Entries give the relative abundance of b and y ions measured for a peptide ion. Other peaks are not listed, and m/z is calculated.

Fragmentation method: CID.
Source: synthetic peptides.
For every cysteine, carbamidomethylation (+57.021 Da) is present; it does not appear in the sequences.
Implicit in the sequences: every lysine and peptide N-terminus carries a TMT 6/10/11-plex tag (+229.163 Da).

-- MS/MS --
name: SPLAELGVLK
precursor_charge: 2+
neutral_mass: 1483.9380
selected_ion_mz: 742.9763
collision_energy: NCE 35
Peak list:
(317.202, 450) b1;
(376.276, 410) y1;
(489.360, 509) y2;
(527.339, 180) b3;
(584.879, 100) y9²⁺;
(588.428, 170) y3;
(598.376, 260) b4;
(645.450, 749) y4;
(727.419, 639) b5;
(758.534, 470) y5;
(840.503, 370) b6;
(887.576, 300) y6;
(897.524, 210) b7;
(958.613, 230) y7;
(996.593, 360) b8;
(1071.698, 50) y8;
(1109.677, 270) b9;
(1168.750, 999) y9

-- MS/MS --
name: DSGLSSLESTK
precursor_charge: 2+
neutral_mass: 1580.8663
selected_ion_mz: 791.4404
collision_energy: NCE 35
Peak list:
(345.197, 416) b1;
(376.276, 583) y1;
(432.229, 166) b2;
(477.323, 208) y2;
(489.251, 333) b3;
(490.777, 125) y7²⁺;
(564.355, 999) y3;
(575.829, 83) y9²⁺;
(602.335, 375) b4;
(619.346, 125) y10²⁺;
(689.367, 333) b5;
(693.398, 500) y4;
(776.399, 958) b6;
(806.482, 291) y5;
(889.483, 291) b7;
(893.514, 500) y6;
(980.546, 666) y7;
(1018.525, 874) b8;
(1093.630, 125) y8;
(1105.557, 208) b9;
(1150.652, 208) y9;
(1206.605, 125) b10;
(1237.684, 500) y10

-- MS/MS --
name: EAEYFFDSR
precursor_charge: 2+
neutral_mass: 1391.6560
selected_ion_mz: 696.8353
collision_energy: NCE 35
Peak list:
(262.151, 509) y2;
(359.213, 50) b1;
(430.250, 30) b2;
(559.292, 120) b3;
(671.315, 20) y5;
(722.356, 60) b4;
(834.378, 70) y6;
(869.424, 90) b5;
(963.421, 20) y7;
(1016.493, 70) b6;
(1034.458, 70) y8;
(1131.520, 999) b7;
(1218.552, 30) b8

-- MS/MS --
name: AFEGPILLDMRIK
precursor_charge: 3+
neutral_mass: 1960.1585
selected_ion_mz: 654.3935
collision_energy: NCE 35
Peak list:
(301.207, 40) b1;
(376.276, 140) y1;
(388.754, 999) y4²⁺;
(446.268, 20) y5²⁺;
(448.276, 30) b2;
(489.360, 170) y2;
(559.352, 10) y7²⁺;
(577.318, 130) b3;
(615.894, 20) y8²⁺;
(634.340, 120) b4;
(664.420, 30) y9²⁺;
(692.931, 270) y10²⁺;
(731.393, 10) b5;
(736.910, 120) b11²⁺;
(757.452, 70) y11²⁺;
(776.501, 60) y4;
(793.452, 30) b12²⁺;
(830.987, 170) y12²⁺;
(844.477, 120) b6;
(891.528, 20) y5;
(957.561, 60) b7;
(1004.612, 20) y6;
(1070.645, 40) b8;
(1117.696, 10) y7;
(1185.672, 370) b9

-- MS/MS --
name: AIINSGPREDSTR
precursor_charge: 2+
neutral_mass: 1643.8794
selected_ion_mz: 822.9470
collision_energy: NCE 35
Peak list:
(301.207, 100) b1;
(363.199, 500) y3;
(414.291, 200) b2;
(478.226, 128) y4;
(519.817, 14) b8²⁺;
(527.375, 143) b3;
(584.338, 29) b9²⁺;
(607.268, 71) y5;
(616.305, 29) y11²⁺;
(641.418, 400) b4;
(641.851, 157) b10²⁺;
(672.847, 43) y12²⁺;
(685.367, 43) b11²⁺;
(728.450, 100) b5;
(735.891, 228) b12²⁺;
(763.369, 14) y6;
(785.472, 86) b6;
(860.422, 14) y7;
(882.525, 14) b7;
(917.444, 43) y8;
(1004.476, 43) y9;
(1038.626, 57) b8;
(1118.518, 29) y10;
(1167.668, 185) b9;
(1231.603, 29) y11;
(1282.695, 999) b10;
(1344.687, 14) y12;
(1369.727, 29) b11;
(1470.775, 100) b12

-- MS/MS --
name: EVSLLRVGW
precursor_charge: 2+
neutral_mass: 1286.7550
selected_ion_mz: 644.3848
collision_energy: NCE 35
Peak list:
(205.097, 100) y1;
(262.119, 200) y2;
(359.213, 759) b1;
(361.187, 80) y3;
(458.281, 450) b2;
(464.295, 999) b6²⁺;
(465.282, 509) y8²⁺;
(513.829, 200) b7²⁺;
(517.288, 150) y4;
(542.340, 460) b8²⁺;
(545.313, 300) b3;
(630.372, 280) y5;
(658.397, 619) b4;
(743.456, 200) y6;
(771.481, 460) b5;
(830.488, 569) y7;
(927.582, 30) b6;
(929.557, 889) y8;
(1026.651, 10) b7;
(1083.672, 20) b8

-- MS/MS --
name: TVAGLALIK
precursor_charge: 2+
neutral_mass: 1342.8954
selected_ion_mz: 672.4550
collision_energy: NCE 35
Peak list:
(331.218, 400) b1;
(376.276, 999) y1;
(430.286, 579) b2;
(457.815, 100) y7²⁺;
(489.360, 769) y2;
(501.323, 559) b3;
(507.350, 20) y8²⁺;
(558.345, 889) b4;
(602.444, 629) y3;
(742.466, 729) b6;
(786.565, 210) y5;
(843.586, 779) y6;
(855.550, 839) b7;
(914.624, 699) y7;
(968.634, 559) b8;
(1013.692, 460) y8

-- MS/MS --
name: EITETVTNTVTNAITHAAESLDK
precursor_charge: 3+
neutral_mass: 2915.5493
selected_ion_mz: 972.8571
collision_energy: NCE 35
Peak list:
(359.213, 100) b1;
(376.276, 585) y1;
(472.297, 100) b2;
(491.303, 171) y2;
(550.301, 100) y8²⁺;
(573.345, 86) b3;
(600.825, 556) y9²⁺;
(604.387, 143) y3;
(657.367, 43) y10²⁺;
(691.419, 542) y4;
(692.885, 271) y11²⁺;
(702.387, 257) b4;
(749.907, 57) y12²⁺;
(800.431, 128) y13²⁺;
(803.435, 400) b5;
(820.461, 357) y5;
(849.965, 71) y14²⁺;
(891.498, 999) y6;
(900.489, 86) y15²⁺;
(902.503, 414) b6;
(957.510, 14) y16²⁺;
(962.536, 428) y7;
(978.018, 114) b16²⁺;
(1003.551, 214) b7;
(1008.034, 100) y17²⁺;
(1013.536, 671) b17²⁺;
(1049.055, 442) b18²⁺;
(1057.568, 43) y18²⁺;
(1099.594, 642) y8;
(1108.092, 114) y19²⁺;
(1113.576, 571) b19²⁺;
(1117.594, 128) b8;
(1157.092, 57) b20²⁺;
(1172.613, 43) y20²⁺;
(1200.642, 870) y9;
(1213.634, 57) b21²⁺;
(1218.641, 128) b9;
(1223.137, 114) y21²⁺;
(1271.148, 742) b22²⁺;
(1279.679, 100) y22²⁺;
(1313.726, 200) y10;
(1317.710, 143) b10;
(1384.763, 71) y11;
(1418.758, 86) b11;
(1498.806, 57) y12;
(1532.801, 57) b12;
(1599.854, 86) y13;
(1603.838, 114) b13;
(1698.922, 29) y14;
(1716.922, 128) b14;
(1799.970, 71) y15;
(1817.969, 71) b15